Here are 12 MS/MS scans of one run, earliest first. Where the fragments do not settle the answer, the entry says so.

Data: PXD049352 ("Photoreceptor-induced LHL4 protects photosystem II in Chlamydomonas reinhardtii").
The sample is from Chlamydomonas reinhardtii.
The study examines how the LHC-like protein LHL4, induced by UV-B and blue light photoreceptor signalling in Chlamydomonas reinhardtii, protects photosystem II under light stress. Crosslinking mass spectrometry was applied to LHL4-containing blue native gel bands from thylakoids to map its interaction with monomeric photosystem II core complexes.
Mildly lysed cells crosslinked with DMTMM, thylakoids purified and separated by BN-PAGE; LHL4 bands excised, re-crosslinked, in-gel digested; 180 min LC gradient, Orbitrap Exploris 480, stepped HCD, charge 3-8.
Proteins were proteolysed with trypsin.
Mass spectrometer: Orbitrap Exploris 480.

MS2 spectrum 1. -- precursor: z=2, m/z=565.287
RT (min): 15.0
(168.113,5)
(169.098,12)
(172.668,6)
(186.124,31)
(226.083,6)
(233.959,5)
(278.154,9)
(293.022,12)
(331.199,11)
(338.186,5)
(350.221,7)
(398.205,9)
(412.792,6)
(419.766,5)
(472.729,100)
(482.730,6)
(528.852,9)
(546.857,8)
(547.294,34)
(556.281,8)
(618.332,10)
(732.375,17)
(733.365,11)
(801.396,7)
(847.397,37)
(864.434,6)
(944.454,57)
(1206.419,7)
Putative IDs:
1) GKPN[Deamidated]NAPATMK	0.98
Mods: deamidation on N4; Formula: C47H80N14O16S; Calculated monoisotopic mass: 1128.5597 Da; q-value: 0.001; Precursor neutral mass: 1128.559 Da
Ion assignments: 168.113: b2-H2O, 169.098: b2-NH3, 186.124: b2, 278.154: y2, 398.205: b4, 472.729: y9(2+), 547.294: y5, 556.281: p-H2O(2+), 618.332: y6, 732.375: y7, 733.365: b8-H2O, 847.397: y8, 944.454: y9

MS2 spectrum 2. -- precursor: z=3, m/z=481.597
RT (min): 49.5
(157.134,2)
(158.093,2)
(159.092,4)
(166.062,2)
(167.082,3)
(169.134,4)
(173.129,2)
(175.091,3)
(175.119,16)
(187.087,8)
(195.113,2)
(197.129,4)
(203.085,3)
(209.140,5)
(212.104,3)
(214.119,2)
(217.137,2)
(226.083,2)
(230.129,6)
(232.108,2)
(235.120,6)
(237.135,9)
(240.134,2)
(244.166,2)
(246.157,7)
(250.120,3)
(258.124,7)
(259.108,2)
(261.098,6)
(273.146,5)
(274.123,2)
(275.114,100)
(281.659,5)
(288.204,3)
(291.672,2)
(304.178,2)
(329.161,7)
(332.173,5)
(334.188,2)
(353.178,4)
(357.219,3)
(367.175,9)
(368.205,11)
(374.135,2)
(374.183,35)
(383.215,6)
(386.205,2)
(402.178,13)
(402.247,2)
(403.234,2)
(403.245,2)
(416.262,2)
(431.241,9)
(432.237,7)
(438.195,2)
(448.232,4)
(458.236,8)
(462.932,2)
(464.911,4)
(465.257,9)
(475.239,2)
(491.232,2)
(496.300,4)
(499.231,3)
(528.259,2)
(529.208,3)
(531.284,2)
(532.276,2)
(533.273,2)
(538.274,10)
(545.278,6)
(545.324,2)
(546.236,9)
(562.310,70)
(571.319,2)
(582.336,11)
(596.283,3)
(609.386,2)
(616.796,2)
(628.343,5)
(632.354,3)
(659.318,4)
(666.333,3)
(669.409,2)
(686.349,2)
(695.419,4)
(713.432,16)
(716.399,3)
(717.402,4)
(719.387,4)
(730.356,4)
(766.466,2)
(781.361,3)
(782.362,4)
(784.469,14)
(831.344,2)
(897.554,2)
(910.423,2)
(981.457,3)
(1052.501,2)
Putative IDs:
1) KEQC[Carbamidomethyl]LALT[Dehydrated]TQLR	0.45
2) KEQC[Carbamidomethyl]LALTT[Dehydrated]QLR	0.45
The doubt is over which residue is modified.
Precursor neutral mass: 1441.769 Da
Ion assignments (top candidate): 158.093: y1-NH3, 175.119: y1, 240.134: b2-H2O, 288.204: y2, 291.672: y5-H2O(2+), 357.219: y6(2+), 386.205: b3, 416.262: y3, 529.208: b4-NH3, 546.236: b4, 582.336: y5-H2O, 659.318: b5, 695.419: y6-H2O, 713.432: y6, 730.356: b6, 766.466: y7-H2O, 784.469: y7, 897.554: y8

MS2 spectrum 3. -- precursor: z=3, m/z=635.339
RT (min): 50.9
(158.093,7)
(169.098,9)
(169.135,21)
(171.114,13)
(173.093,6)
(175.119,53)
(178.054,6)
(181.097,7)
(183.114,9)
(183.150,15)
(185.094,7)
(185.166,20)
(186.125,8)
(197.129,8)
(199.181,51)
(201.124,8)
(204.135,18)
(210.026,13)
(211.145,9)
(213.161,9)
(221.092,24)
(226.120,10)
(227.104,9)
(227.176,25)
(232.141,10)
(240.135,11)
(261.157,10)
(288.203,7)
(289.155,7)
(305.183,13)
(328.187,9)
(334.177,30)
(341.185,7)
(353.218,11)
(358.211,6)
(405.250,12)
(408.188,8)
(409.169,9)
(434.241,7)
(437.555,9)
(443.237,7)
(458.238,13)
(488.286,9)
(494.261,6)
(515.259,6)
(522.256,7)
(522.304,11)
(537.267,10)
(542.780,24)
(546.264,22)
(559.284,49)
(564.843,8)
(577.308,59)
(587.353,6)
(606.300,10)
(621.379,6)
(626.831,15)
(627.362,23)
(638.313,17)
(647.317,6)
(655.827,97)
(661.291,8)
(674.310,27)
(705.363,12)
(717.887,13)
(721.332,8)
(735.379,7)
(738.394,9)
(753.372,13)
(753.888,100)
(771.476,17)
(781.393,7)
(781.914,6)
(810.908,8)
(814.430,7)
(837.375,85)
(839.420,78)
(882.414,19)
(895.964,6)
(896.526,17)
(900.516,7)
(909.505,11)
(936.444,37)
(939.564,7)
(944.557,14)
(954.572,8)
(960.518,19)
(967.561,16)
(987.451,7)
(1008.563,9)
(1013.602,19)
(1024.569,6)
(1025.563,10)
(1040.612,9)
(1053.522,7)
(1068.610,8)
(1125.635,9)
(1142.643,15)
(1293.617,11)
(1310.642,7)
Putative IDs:
1) LLGNPVPEAPVRN[Deamidated]EQNR	0.75
2) LLGNPVPEAPVRNEQN[Deamidated]R	0.20
The doubt is over which residue is modified.
Precursor neutral mass: 1902.995 Da
Ion assignments (top candidate): 158.093: y1-NH3, 175.119: y1, 199.181: a2, 227.176: b2, 494.261: int PVPEA, 542.780: y9(2+), 546.264: y4, 647.317: y11-NH3(2+), 655.827: y11(2+), 661.291: y5, 705.363: y12(2+), 753.888: y13(2+), 810.908: y14(2+), 839.420: y15(2+), 895.964: y16(2+), 1293.617: y11-NH3, 1310.642: y11

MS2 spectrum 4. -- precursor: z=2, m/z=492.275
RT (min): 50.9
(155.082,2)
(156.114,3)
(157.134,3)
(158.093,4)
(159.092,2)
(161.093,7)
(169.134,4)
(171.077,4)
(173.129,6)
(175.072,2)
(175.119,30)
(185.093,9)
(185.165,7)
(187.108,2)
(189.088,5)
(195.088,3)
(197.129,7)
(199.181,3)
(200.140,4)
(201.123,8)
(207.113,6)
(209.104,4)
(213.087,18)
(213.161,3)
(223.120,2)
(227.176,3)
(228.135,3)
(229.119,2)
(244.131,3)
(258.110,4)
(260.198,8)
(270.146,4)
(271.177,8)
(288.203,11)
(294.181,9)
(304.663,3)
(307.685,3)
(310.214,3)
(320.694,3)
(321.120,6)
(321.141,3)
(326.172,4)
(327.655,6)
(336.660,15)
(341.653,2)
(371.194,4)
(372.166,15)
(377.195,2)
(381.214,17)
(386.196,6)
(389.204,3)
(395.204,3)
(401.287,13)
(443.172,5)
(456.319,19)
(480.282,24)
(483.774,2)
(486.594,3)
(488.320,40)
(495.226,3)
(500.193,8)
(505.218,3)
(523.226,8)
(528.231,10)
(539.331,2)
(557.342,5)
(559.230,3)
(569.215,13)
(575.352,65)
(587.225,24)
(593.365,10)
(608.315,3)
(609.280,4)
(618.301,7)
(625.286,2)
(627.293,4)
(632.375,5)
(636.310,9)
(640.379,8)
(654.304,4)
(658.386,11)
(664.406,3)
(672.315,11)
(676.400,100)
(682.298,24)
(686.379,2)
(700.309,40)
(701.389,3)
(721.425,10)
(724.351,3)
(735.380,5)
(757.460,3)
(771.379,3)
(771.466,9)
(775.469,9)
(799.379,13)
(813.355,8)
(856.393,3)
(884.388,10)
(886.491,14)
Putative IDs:
1) PDLSDPVLK	0.75
Precursor neutral mass: 982.535 Da
Ion assignments: 185.093: a2, 213.087: b2, 260.198: y2, 326.172: b3, 456.319: y4, 528.231: b5, 625.286: b6, 658.386: y6, 724.351: b7, 771.466: y7, 886.491: y8

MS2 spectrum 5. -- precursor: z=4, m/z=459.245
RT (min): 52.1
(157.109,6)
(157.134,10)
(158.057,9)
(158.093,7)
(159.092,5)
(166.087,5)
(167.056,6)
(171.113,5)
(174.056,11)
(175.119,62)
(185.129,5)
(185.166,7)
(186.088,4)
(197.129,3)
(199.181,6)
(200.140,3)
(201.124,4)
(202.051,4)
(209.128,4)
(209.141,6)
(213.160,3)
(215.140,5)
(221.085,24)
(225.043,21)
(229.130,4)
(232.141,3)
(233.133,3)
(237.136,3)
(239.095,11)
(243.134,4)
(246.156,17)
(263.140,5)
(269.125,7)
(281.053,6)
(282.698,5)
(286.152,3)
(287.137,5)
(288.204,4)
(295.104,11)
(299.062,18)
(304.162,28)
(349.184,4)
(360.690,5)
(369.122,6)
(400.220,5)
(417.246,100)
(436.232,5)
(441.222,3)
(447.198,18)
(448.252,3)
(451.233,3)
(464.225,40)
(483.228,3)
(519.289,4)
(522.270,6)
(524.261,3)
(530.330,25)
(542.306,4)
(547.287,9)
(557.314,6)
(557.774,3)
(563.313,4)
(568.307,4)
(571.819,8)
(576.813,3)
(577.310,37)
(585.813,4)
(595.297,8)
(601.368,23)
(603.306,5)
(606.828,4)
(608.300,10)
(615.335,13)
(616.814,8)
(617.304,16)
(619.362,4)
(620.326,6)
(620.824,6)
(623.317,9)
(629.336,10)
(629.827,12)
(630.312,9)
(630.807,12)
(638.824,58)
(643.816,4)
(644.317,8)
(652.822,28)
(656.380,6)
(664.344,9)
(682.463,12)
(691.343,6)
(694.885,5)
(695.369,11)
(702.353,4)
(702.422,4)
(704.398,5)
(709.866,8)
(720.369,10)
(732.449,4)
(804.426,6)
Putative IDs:
1) TAILERRENSSLW[Dioxidation]AR	0.90
Mods: dioxidation on W13; Formula: C77H128N26O26; Calculated monoisotopic mass: 1832.9493 Da; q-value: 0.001; Precursor neutral mass: 1832.951 Da
Ion assignments: 157.109: y1-H2O, 158.093: y1-NH3, 159.092: immonium W, 175.119: y1, 229.130: y2-NH3, 246.156: y2, 436.232: y10(3+), 447.198: y3-NH3, 464.225: y3, 542.306: b9(2+), 576.813: b10-H2O(2+), 577.310: y4, 585.813: b10(2+), 620.326: b11-H2O(2+), 620.824: b11-NH3(2+), 629.336: b11(2+), 664.344: y5

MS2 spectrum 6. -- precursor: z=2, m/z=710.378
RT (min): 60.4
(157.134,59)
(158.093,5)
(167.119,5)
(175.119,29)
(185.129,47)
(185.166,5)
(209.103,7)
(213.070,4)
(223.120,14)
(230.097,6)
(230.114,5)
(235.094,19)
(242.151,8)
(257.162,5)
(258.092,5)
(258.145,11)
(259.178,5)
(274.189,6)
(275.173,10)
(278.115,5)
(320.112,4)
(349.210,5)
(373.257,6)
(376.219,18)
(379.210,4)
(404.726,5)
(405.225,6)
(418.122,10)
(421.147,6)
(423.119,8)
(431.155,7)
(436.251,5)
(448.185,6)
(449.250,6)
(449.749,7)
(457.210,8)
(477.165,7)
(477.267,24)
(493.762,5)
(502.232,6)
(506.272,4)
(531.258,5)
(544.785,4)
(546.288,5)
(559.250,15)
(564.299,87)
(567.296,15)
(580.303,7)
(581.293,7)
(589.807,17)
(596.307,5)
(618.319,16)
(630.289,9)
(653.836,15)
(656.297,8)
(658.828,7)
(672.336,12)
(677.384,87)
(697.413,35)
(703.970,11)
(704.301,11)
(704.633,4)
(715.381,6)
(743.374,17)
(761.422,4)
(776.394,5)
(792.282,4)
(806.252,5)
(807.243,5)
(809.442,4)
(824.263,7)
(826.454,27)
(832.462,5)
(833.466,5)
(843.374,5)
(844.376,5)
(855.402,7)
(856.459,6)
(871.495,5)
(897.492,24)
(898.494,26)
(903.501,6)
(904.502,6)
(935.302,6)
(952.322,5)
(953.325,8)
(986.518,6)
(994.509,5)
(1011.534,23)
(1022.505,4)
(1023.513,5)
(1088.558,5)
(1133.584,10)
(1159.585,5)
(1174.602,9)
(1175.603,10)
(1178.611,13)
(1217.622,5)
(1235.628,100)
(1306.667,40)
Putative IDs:
1) LAGE[Dehydrated]FDKLSTTQK	0.55
2) LAGEFD[Dehydrated]KLSTTQK	0.35
The doubt is over which residue is modified.
Precursor neutral mass: 1418.741 Da
Ion assignments (top candidate): 157.134: a2, 167.119: b2-H2O, 185.129: b2, 230.114: int TQ, 242.151: b3, 257.162: y2-H2O, 258.145: y2-NH3, 275.173: y2, 376.219: y3, 431.155: int GE[Dehydrated]FD, 477.267: y4, 502.232: int E[Dehydrated]FDK, 546.288: y5-H2O, 564.299: y5, 581.293: y10-NH3(2+), 589.807: y10(2+), 618.319: y11(2+), 653.836: y12(2+), 677.384: y6, 715.381: a7, 743.374: b7, 856.459: b8, 1178.611: y10, 1217.622: y11-H2O, 1235.628: y11, 1306.667: y12

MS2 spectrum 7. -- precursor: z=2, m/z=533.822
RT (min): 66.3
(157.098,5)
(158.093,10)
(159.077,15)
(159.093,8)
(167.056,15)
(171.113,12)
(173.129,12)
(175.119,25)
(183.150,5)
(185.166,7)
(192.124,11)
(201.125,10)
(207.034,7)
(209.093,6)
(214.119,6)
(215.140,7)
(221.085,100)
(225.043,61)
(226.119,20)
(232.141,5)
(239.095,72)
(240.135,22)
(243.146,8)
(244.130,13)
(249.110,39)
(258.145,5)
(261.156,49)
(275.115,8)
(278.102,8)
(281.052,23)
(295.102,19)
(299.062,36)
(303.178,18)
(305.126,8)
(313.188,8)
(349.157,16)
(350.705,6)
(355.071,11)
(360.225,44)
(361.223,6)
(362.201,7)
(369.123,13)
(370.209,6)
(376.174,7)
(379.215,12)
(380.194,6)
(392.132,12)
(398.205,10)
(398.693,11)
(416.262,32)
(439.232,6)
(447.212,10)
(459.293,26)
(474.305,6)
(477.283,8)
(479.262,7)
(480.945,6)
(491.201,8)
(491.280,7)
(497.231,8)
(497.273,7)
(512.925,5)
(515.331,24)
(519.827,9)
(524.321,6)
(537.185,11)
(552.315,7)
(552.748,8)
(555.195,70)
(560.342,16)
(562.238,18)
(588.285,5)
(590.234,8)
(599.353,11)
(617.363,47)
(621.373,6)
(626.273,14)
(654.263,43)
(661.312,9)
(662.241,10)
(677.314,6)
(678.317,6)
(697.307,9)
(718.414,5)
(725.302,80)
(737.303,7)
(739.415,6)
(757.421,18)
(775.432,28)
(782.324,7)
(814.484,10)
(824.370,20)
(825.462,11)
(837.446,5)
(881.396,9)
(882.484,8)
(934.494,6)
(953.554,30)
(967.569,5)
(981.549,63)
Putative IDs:
1) IKGVGD[Dehydrated]VLAGR	0.35
Precursor neutral mass: 1065.629 Da
Ion assignments: 158.093: y1-NH3, 175.119: y1, 232.141: y2, 303.178: y3, 416.262: y4, 477.283: y10(2+), 515.331: y5, 524.321: a6, 552.315: b6, 825.462: y9, 953.554: y10

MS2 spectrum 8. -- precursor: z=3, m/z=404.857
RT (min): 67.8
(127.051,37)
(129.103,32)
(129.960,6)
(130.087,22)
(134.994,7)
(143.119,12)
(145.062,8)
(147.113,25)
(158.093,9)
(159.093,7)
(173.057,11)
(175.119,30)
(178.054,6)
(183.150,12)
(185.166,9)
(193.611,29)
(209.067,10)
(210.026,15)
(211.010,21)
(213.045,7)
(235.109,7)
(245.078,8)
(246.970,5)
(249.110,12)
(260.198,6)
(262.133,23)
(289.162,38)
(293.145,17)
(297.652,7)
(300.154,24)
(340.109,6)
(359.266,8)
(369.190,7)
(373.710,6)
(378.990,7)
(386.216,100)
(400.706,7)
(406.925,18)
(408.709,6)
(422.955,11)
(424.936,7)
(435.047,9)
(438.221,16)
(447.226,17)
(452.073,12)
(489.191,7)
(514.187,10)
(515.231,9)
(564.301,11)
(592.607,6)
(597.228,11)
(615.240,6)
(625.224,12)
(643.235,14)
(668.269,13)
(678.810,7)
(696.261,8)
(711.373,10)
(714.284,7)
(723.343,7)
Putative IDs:
1) GDFGIEALPGGR with an aluminium ion in place of three protons (+23.958 Da); the site is not settled	0.90
Precursor neutral mass: 1211.549 Da
Ion assignments: 145.062: a2, 158.093: y1-NH3, 173.057: b2, 175.119: y1, 193.611: y4(2+), 289.162: y3, 369.190: y4-NH3, 386.216: y4, 438.221: y9-H2O(2+), 447.226: y9(2+), 615.240: a6, 625.224: b6-H2O, 643.235: b6, 696.261: b7-H2O, 723.343: y7

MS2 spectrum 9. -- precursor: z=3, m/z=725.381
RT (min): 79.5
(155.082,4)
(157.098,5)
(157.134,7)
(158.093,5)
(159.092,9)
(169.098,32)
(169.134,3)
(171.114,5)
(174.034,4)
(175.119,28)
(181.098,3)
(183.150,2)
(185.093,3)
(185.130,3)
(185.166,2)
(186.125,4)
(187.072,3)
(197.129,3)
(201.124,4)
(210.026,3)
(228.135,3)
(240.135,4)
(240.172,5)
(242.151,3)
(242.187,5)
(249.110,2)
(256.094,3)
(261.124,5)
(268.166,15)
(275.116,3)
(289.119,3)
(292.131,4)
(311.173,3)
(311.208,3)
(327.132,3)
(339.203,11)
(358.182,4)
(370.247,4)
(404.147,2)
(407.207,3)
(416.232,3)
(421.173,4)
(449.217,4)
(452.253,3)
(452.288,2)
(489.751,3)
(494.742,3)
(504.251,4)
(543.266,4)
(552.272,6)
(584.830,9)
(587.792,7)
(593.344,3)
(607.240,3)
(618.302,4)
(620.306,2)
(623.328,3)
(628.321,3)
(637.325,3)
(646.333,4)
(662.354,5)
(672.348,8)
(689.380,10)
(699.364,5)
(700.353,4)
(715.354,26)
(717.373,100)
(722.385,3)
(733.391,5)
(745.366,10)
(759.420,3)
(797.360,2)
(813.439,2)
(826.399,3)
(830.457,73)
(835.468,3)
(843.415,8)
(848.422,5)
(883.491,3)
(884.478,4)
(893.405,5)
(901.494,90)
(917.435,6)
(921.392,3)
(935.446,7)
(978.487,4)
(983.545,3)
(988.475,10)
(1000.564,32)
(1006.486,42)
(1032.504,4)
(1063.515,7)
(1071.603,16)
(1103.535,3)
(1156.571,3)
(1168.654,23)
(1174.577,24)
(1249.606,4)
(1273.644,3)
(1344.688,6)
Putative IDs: unknown
Precursor neutral mass: 2173.121 Da

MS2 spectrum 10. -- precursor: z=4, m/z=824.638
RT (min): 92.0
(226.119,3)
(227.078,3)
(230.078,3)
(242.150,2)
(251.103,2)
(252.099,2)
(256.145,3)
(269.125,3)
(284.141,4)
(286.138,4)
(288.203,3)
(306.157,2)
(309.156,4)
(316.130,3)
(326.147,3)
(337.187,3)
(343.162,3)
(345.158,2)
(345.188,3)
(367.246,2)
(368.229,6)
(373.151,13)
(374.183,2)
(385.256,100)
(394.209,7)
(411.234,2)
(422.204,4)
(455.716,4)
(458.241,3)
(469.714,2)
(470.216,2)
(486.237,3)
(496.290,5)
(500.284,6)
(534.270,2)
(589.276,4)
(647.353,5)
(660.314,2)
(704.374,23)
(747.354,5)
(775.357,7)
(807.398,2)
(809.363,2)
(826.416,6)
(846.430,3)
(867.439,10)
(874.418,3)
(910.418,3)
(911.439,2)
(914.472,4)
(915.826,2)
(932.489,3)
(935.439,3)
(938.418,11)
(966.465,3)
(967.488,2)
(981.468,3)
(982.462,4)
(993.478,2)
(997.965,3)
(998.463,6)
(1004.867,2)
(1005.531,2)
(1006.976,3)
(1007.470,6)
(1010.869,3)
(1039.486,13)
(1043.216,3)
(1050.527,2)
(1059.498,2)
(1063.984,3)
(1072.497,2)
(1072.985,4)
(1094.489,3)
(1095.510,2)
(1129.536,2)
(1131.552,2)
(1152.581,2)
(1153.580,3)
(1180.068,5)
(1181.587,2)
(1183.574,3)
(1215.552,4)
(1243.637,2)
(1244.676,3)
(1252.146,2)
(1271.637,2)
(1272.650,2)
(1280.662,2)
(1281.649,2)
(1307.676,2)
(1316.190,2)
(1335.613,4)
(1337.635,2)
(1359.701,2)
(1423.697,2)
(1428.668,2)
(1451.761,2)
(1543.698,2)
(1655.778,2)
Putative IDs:
1) STRPM[Oxidation]WYPGATAPAHLDGSMLGDYGFDPLR	0.90
2) STRP[Oxidation]MWYPGATAPAHLDGSMLGDYGFDPLR	0.10
The doubt is over which residue is modified.
Mods: oxidation on M5; Formula: C147H215N39O44S2; Calculated monoisotopic mass: 3294.5227 Da; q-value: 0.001; Precursor neutral mass: 3294.523 Da; Specificity: one end was not made by the enzyme
Ion assignments (top candidate): 226.119: int PGA, 286.138: b5-H2O(2+), 288.203: y2, 306.157: int PAH, 345.188: b3, 367.246: y3-H2O, 368.229: y3-NH3, 385.256: y3, 469.714: b7(2+), 470.216: b7(2+) 13C, 500.284: y4, 534.270: int PAHLD, 589.276: b5, 647.353: y5, 704.374: y6, 775.357: b6, 867.439: y7, 874.418: b7-CH4SO, 938.418: b7, 982.462: y8, 997.965: b19-H2O(2+), 998.463: b19-NH3(2+), 1006.976: b19(2+), 1007.470: b19(2+) 13C, 1039.486: y9, 1063.984: b20-NH3(2+), 1072.497: b20(2+), 1152.581: y10, 1153.580: y10 13C, 1335.613: b12, 1655.778: y15

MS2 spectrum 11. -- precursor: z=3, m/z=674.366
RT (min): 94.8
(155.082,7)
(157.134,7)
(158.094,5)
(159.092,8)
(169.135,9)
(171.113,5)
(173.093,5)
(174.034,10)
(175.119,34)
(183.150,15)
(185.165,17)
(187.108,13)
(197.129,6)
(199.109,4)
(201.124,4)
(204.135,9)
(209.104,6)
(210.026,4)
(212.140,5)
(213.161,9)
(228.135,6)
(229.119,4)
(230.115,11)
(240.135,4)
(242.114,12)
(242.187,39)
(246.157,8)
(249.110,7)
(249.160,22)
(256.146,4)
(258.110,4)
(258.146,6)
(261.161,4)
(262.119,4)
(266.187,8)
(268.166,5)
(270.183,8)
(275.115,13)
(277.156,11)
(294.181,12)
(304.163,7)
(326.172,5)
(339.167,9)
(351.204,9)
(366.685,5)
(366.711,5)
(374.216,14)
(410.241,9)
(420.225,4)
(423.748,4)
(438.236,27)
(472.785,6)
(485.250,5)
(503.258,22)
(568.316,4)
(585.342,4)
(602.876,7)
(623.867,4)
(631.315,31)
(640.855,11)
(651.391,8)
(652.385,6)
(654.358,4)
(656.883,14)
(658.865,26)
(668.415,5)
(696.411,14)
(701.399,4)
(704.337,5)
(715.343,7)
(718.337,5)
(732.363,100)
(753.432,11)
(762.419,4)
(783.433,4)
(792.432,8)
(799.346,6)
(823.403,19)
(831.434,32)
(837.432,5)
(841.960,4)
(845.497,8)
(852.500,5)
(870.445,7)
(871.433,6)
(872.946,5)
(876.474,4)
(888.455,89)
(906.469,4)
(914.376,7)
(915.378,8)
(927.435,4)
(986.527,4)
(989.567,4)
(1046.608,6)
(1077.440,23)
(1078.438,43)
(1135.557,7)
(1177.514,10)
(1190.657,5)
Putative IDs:
1) SGPPVPE[Dehydrated]FLVKGVTQEQAR	0.65
Precursor neutral mass: 2020.076 Da
Ion assignments: 158.094: y1-NH3, 175.119: y1, 240.135: int GVT-H2O, 242.114: b3, 246.157: y2, 258.146: int GVT, 294.181: int PPV, 339.167: b4, 351.204: int GPPV, 366.685: y6(2+), 374.216: y3, 410.241: a5, 420.225: b5-H2O, 438.236: b5, 485.250: y4-H2O, 503.258: y4, 568.316: int PE[Dehydrated]FLV, 631.315: y5, 696.411: int PE[Dehydrated]FLVK, 715.343: y6-NH3, 732.363: y6, 783.433: y14-H2O(2+), 792.432: y14(2+), 831.434: y7, 841.960: y15(2+), 870.445: y8-H2O, 871.433: y8-NH3, 888.455: y8, 906.469: b9, 1190.657: b12

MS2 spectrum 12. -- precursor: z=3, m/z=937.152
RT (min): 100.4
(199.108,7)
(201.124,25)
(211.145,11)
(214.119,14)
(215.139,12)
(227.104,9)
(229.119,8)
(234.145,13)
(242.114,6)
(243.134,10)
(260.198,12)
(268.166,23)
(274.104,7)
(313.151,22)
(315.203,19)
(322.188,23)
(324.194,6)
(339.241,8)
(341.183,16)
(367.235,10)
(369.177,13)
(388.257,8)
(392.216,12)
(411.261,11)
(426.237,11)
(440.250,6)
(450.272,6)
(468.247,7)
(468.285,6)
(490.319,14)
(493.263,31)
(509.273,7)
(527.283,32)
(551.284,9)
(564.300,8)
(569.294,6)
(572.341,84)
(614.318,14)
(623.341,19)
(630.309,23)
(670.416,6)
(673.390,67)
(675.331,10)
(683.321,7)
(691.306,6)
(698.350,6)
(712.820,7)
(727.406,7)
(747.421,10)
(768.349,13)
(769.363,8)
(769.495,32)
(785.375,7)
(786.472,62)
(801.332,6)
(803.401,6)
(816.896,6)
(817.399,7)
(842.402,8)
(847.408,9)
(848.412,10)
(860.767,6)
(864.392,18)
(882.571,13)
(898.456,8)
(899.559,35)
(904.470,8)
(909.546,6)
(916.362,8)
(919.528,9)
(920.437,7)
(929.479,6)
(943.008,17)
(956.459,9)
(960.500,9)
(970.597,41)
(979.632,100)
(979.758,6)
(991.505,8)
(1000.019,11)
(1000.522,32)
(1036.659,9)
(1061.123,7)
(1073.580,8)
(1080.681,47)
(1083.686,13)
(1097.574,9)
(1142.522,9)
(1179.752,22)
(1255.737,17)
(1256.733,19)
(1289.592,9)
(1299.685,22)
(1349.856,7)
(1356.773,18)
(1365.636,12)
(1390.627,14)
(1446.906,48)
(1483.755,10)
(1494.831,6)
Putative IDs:
1) TEEVLE[Dehydrated]KDGWFHTGDIAILTPSGAIK	0.30
2) TE[Dehydrated]EVLEKDGWFHTGDIAILTPSGAIK	0.20
3) TEE[Dehydrated]VLEKDGWFHTGDIAILTPSGAIK	0.20
4) T[Dehydrated]EEVLEKDGWFHTGDIAILTPSGAIK	0.10
The doubt is over which residue is modified.
Precursor neutral mass: 2808.434 Da
Ion assignments (top candidate): 242.114: int PSG, 260.198: y2, 274.104: int TGD, 313.151: int PSGA, 324.194: int VLE[Dehydrated], 388.257: y4, 426.237: int PSGAI, 468.247: int LE[Dehydrated]KD, 572.341: y6, 673.390: y7, 683.321: b6, 747.421: y15(2+), 786.472: y8, 899.559: y9, 920.437: b16(2+), 970.597: y10, 991.505: y19-NH3(2+), 1000.019: y19(2+), 1083.686: y11, 1255.737: y13, 1256.733: y13 13C, 1356.773: y14